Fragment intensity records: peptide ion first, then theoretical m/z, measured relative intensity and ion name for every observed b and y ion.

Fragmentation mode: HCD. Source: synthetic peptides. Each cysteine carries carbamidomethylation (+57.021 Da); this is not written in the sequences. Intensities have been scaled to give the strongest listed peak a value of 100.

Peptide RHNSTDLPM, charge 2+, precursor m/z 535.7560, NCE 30
150.058 -> I=2.00 (y1) / 247.111 -> I=100.00 (y2) / 294.167 -> I=1.00 (b2) / 356.162 -> I=18.99 (b6++) / 360.195 -> I=3.00 (y3) / 408.210 -> I=1.00 (b3) / 412.704 -> I=5.00 (b7++) / 461.230 -> I=5.00 (b8++)
596.290 -> I=1.00 (b5) / 711.317 -> I=71.00 (b6) / 824.401 -> I=71.00 (b7)

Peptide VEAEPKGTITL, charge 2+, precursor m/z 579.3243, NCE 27
132.102 -> I=31.01 (y1) / 229.118 -> I=93.02 (b2) / 233.150 -> I=71.00 (y2) / 300.155 -> I=26.00 (b3) / 365.229 -> I=2.00 (y7++) / 406.711 -> I=2.00 (b8++) / 429.198 -> I=17.00 (b4) / 463.253 -> I=2.00 (b9++)
513.777 -> I=14.00 (b10++) / 526.251 -> I=1.00 (b5) / 529.790 -> I=2.00 (y10++) / 632.398 -> I=2.00 (y6) / 729.451 -> I=75.00 (y7) / 812.415 -> I=15.00 (b8) / 858.493 -> I=14.00 (y8) / 925.499 -> I=56.01 (b9)
929.530 -> I=100.00 (y9) / 1026.547 -> I=21.00 (b10) / 1058.573 -> I=13.00 (y10)

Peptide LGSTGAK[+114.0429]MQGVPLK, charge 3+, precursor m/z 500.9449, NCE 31
147.113 -> I=18.01 (y1) / 171.113 -> I=21.00 (b2) / 258.145 -> I=5.00 (b3) / 260.197 -> I=7.00 (y2) / 357.250 -> I=100.00 (y3) / 359.193 -> I=1.00 (b4) / 456.318 -> I=5.00 (y4) / 487.251 -> I=2.00 (b6)
507.792 -> I=7.00 (y8++) / 513.340 -> I=29.00 (y5) / 523.258 -> I=1.00 (b10++) / 543.310 -> I=6.00 (y9++) / 571.821 -> I=9.00 (y10++) / 622.345 -> I=9.00 (y11++) / 641.398 -> I=18.99 (y6) / 665.861 -> I=9.00 (y12++)
694.372 -> I=16.00 (y13++) / 729.389 -> I=5.00 (b7) / 772.439 -> I=22.00 (y7) / 860.429 -> I=2.00 (b8) / 1014.576 -> I=5.00 (y8) / 1085.614 -> I=2.00 (y9) / 1142.635 -> I=4.00 (y10)

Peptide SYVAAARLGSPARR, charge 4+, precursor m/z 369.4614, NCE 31
175.119 -> I=27.00 (y1) / 250.159 -> I=5.00 (y4++) / 251.103 -> I=13.00 (b2) / 293.675 -> I=1.00 (y5++) / 322.185 -> I=1.00 (y6++) / 328.533 -> I=1.00 (y9+++) / 352.212 -> I=9.00 (y10+++) / 375.892 -> I=75.00 (y11+++)
378.727 -> I=4.00 (y7++) / 408.914 -> I=100.00 (y12+++) / 463.269 -> I=3.00 (y13+++) / 492.297 -> I=4.00 (y9++) / 499.310 -> I=2.00 (y4) / 527.815 -> I=22.00 (y10++) / 563.334 -> I=46.00 (y11++) / 612.868 -> I=2.00 (y12++)

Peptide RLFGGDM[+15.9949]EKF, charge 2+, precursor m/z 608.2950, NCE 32
166.086 -> I=7.95 (y1) / 270.192 -> I=7.95 (b2) / 294.181 -> I=31.81 (y2) / 397.187 -> I=5.68 (b7++) / 417.261 -> I=10.23 (b3) / 423.224 -> I=2.27 (y3) / 474.282 -> I=5.68 (b4) / 525.755 -> I=5.68 (b9++)
531.304 -> I=9.09 (b5) / 570.259 -> I=9.09 (y4) / 646.331 -> I=100.00 (b6) / 793.366 -> I=32.96 (b7) / 922.409 -> I=68.16 (b8) / 1050.504 -> I=3.41 (b9)

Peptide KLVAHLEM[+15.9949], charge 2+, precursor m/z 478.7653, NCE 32
166.053 -> I=100.00 (y1) / 242.186 -> I=16.37 (b2) / 275.179 -> I=16.37 (b5++) / 295.096 -> I=25.47 (y2) / 331.721 -> I=10.91 (b6++) / 341.255 -> I=12.73 (b3) / 396.242 -> I=27.29 (b7++) / 408.180 -> I=25.47 (y3)
412.292 -> I=10.91 (b4) / 545.239 -> I=56.39 (y4) / 549.351 -> I=58.21 (b5) / 616.276 -> I=50.93 (y5) / 662.435 -> I=29.11 (b6) / 715.344 -> I=92.72 (y6) / 791.477 -> I=23.65 (b7) / 828.428 -> I=69.09 (y7)

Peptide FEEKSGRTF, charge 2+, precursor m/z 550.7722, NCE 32
166.086 -> I=6.00 (y1) / 277.118 -> I=54.00 (b2) / 348.195 -> I=11.00 (y6++) / 406.161 -> I=6.00 (b3) / 412.717 -> I=17.00 (y7++) / 468.233 -> I=33.01 (b8++) / 477.238 -> I=43.99 (y8++) / 480.257 -> I=29.00 (y4)
567.289 -> I=100.00 (y5) / 695.383 -> I=58.98 (y6) / 824.426 -> I=81.98 (y7) / 935.458 -> I=6.00 (b8) / 953.469 -> I=16.00 (y8)

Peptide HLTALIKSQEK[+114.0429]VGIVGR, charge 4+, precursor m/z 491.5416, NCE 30
175.119 -> I=9.00 (y1) / 232.140 -> I=12.00 (y2) / 251.150 -> I=24.00 (b2) / 331.209 -> I=35.01 (y3) / 352.198 -> I=4.00 (b3) / 423.235 -> I=8.00 (b4) / 444.293 -> I=13.00 (y4) / 455.261 -> I=5.00 (b11+++)
496.798 -> I=4.00 (b9++) / 501.314 -> I=100.00 (y5) / 536.319 -> I=24.00 (b5) / 561.319 -> I=8.00 (b10++) / 600.383 -> I=27.00 (y6) / 649.403 -> I=16.00 (b6) / 657.878 -> I=9.00 (y11++) / 682.388 -> I=8.00 (b11++)
760.433 -> I=5.00 (b13++) / 857.005 -> I=3.00 (y15++)

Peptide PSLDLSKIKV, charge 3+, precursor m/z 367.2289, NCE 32
118.086 -> I=20.00 (y1) / 185.092 -> I=49.00 (b2) / 246.181 -> I=64.01 (y2) / 298.176 -> I=11.00 (b3) / 344.242 -> I=6.00 (y6++) / 359.265 -> I=24.00 (y3) / 401.755 -> I=6.00 (y7++) / 413.203 -> I=100.00 (b4)
487.360 -> I=17.00 (y4) / 526.287 -> I=7.00 (b5) / 574.392 -> I=35.01 (y5) / 687.476 -> I=14.00 (y6) / 802.503 -> I=46.00 (y7)